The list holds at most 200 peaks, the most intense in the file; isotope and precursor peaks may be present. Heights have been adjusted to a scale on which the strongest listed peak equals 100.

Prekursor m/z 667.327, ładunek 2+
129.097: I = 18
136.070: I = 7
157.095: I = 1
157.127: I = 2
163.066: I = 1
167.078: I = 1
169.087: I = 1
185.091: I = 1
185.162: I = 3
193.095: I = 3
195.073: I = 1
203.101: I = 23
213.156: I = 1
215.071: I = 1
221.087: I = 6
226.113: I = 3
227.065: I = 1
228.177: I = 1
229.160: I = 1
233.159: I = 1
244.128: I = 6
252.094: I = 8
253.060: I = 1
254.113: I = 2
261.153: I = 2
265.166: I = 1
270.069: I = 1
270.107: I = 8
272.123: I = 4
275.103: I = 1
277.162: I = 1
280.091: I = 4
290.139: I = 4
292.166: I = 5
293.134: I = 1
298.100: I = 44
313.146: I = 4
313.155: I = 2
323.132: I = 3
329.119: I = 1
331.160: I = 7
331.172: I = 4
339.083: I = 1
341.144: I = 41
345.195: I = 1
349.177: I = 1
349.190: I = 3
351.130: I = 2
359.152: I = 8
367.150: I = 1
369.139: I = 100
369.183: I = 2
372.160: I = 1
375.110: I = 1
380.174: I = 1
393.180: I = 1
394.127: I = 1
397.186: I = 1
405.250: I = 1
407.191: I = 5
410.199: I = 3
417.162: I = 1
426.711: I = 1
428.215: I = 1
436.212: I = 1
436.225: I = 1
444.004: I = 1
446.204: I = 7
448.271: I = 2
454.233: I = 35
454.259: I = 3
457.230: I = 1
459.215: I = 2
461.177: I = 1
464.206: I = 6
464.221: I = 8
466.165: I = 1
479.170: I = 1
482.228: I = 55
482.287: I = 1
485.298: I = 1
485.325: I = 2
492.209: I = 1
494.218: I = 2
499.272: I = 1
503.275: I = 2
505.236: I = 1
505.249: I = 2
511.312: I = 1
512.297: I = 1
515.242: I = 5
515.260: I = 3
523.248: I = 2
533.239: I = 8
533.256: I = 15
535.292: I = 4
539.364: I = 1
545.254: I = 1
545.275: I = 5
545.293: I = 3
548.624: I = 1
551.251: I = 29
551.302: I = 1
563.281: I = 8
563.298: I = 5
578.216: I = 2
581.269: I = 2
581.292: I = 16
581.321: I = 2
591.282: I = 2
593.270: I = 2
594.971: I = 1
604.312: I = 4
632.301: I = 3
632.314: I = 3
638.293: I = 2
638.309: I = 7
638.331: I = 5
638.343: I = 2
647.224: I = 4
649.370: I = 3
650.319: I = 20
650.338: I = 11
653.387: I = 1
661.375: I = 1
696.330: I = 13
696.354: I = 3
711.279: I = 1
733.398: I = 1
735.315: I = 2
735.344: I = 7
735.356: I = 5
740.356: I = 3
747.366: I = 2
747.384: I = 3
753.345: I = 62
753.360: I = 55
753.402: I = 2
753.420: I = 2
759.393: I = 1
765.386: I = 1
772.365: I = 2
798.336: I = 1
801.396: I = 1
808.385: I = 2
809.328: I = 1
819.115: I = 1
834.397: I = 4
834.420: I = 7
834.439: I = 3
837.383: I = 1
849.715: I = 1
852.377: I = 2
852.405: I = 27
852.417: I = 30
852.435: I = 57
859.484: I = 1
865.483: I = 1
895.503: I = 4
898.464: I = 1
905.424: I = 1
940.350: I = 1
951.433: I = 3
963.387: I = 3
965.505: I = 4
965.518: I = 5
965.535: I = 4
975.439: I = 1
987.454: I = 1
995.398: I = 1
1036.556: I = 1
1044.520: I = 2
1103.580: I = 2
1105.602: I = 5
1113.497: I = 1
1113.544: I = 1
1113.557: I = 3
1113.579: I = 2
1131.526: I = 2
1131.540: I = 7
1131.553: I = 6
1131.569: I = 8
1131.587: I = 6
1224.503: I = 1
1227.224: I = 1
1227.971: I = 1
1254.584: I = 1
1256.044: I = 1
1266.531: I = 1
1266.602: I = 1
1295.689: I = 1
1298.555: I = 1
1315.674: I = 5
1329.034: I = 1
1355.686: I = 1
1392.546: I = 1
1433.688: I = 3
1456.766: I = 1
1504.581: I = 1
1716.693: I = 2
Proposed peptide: [-17.0265]-QDAAIVGYKDSPS (confidence 99%)
Formula: C58H88N14O22
Theoretical neutral mass: 1332.6198 Da
Bonds covered: 9 of 12
From protein: Profilin-1 (PFN1, P07737)
Residues: 18-30
Organism: Homo sapiens
Observed mass: 1332.639 Da
Annotation: 203.101: y2 +PS; 290.139: y3 +S; 533.256: y5 +KD; 696.330: y6 +Y; 753.345: y7 +G; 852.405: y8 +V; 426.711: y8++; 965.505: y9 +I; 1036.556: y10 +A; 227.065: b2 +[-17.0265]-QD; 298.100: b3 +A; 369.139: b4 +A; 482.228: b5 +I; 581.292: b6 +V; 638.309: b7 +G; 801.396: b8 +Y; 1044.520: b10 +KD; 1131.526: b11 +S; 185.091: y2-H2O; 272.123: y3-H2O; 515.242: y5-H2O; 735.344: y7-H2O; 834.397: y8-H2O; 545.275: y11-H2O++; 280.091: b3-H2O; 351.130: b4-H2O; 464.221: b5-H2O; 563.281: b6-H2O; 1113.557: b11-H2O; 270.107: a3; 341.144: a4; 454.233: a5; 157.095: internal-VG; 185.162: internal-IV-CO; 213.156: internal-IV; 244.128: internal-KD; 292.166: internal-YK; 313.146: internal-KDS-H2O; 331.160: internal-KDS; 349.190: internal-GYK; 407.191: internal-YKD; 428.215: internal-KDSP; 464.206: internal-GYKD; 494.218: internal-YKDS

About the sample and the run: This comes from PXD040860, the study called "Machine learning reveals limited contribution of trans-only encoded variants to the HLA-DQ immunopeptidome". Sample species: Homo sapiens. The analysis was done without digesting the sample with a protease. Tandem mass spectra were obtained on TripleTOF 5600.